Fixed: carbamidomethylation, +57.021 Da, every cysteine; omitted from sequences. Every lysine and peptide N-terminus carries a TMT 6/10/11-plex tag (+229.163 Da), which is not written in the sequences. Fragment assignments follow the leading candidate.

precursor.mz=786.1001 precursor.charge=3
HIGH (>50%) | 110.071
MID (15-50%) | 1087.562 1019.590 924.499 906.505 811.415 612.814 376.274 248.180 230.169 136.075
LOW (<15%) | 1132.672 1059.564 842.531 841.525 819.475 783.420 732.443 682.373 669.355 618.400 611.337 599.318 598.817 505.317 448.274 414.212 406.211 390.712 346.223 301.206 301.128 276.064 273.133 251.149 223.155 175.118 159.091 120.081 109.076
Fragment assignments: 110.071 H immonium, 120.081 F immonium, 136.075 Y immonium, 223.155 internal HI-CO, 230.169 intact tag, 251.149 internal HI, 273.133 internal YH-CO, 301.128 internal YH, 301.206 b1, 376.274 y1, 414.212 internal LYH, 448.274 b2, 505.317 y2, 611.337 b3, 612.814 b8(2+), 618.400 y3, 669.355 b9(2+), 682.373 b4, 732.443 y4, 783.420 a5, 811.415 b5, 819.475 y5, 906.505 y6, 924.499 b6, 1019.590 y7, 1059.564 a7, 1087.562 b7, 1132.672 y8
First choice: AFYAELYHIISSNLEK
P(correct): 0.99
Share of listed intensity explained: 88%; Backbone bonds with an ion: 15 of 15; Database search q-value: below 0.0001

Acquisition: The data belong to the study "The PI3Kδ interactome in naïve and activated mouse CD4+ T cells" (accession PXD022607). Organism(s): Mus musculus. Recorded for this sample: material: CD4+ T cell blasts; extract: streptavidin affinity purification; mixed: p110δ-AviTag vs control pull-down, unstimulated vs TCR-stimulated. Enzyme used for proteolysis: trypsin. Spectra were recorded on Q Exactive Plus using HCD fragmentation.